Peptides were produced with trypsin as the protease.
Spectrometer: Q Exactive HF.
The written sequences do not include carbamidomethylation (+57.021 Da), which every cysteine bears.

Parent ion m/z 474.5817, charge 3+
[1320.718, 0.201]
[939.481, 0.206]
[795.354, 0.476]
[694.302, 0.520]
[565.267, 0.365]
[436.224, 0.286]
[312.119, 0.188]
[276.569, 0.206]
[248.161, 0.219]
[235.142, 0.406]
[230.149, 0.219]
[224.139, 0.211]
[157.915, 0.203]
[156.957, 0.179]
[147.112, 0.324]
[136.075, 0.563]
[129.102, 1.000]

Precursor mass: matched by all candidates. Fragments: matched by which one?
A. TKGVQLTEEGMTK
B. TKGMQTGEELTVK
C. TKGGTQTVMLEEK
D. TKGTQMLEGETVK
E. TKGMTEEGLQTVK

A, namely TKGVQLTEEGMTK. Ion matches (b and y): 7 for A, 2 for B, 2 for C, 2 for D and 2 for E.

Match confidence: 99%
Annotated peaks: 129.102: y1-H2O, 147.112: y1, 230.149: b2, 248.161: y2, 436.224: y4, 565.267: y5, 694.302: y6, 795.354: y7